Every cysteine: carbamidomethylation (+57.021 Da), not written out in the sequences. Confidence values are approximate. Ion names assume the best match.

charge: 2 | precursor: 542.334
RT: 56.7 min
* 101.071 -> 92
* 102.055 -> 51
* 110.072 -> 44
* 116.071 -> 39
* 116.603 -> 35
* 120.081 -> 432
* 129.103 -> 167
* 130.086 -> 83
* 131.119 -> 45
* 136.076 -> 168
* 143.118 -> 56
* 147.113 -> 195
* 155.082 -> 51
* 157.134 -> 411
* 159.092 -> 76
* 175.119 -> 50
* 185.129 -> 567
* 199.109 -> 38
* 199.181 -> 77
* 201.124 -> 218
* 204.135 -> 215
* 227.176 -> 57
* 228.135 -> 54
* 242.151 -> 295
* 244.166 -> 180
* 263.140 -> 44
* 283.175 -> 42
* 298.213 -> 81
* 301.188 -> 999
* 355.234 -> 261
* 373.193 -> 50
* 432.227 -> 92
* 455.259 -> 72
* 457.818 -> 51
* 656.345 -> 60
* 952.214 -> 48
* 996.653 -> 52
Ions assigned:
y1 +K	147.113
y2 +G	204.135
y3 +P	301.188
y4 +M	432.227
b2 +IA	185.129
b3 +L	298.213
y1-18	129.103
y1-17	130.086
y3-18	283.175
y6-17	656.345
a2	157.134
internal PG	155.082
internal LL-28	199.181
internal LL	227.176
internal LQ	242.151
internal LLQ	355.234
internal QLM	373.193
imm(Q)	101.071
Possible sequences:
1. IALLQLMPGK: 0.99
Modifications: none | Molecular formula: C50H90N12O12S | Calculated monoisotopic mass: 1082.6522 Da | Explained intensity: 68% | From protein: Carbon-nitrogen family hydrolase (TPE_1807, S6A4A8) | Location: 6-15 | Precursor neutral mass: 1082.653 Da | Stretches of unproven order: I1-A2, L4-L6

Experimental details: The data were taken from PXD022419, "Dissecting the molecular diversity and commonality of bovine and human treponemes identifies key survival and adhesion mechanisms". The sample: organism: Treponema pedis; material: cell pellet. Protease used: trypsin. The instrument in this experiment was Q Exactive.